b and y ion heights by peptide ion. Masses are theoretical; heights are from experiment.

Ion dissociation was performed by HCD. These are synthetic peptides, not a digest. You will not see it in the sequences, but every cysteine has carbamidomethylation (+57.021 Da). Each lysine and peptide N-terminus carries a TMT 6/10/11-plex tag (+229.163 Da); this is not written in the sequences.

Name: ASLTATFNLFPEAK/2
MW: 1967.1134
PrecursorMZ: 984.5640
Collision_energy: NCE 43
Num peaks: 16
301.207 34 b1
376.276 31 y1
388.239 55 b2
447.313 35 y2
501.323 38 b3
576.355 6 y3
602.371 40 b4
673.408 100 y4
774.456 29 b6
820.477 15 y5
921.524 9 b7
933.561 4 y6
1035.567 28 b8
1047.604 3 y7
1148.651 11 b9
1295.720 3 y9

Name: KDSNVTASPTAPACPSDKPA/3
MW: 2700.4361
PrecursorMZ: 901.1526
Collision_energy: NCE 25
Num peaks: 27
187.108 7 y2
351.731 12 b2++
422.242 7 y6++
501.803 9 b5++
502.258 6 y7++
544.366 18 y3
552.327 8 b6++
586.303 31 y9++
587.845 15 b7++
621.821 17 y10++
631.361 54 b8++
679.888 6 b9++
720.871 31 y12++
730.411 32 b10++
764.387 10 y13++
765.930 100 b11++
843.477 42 y6
849.975 11 b13++
929.990 29 b14++
1003.508 8 y7
1079.546 10 b17++
1171.598 52 y9
1174.683 7 b7
1242.635 5 y10
1261.715 18 b8
1440.735 10 y12
1530.853 5 b11

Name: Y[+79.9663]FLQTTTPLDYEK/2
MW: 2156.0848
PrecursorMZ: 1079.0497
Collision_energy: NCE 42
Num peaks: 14
376.276 62 y1
473.200 100 b1
505.318 24 y2
620.268 66 b2
668.382 58 y3
733.352 47 b3
783.409 19 y4
861.411 37 b4
896.493 3 y5
962.459 4 b5
993.545 41 y6
1094.593 4 y7
1195.641 7 y8
1296.688 6 y9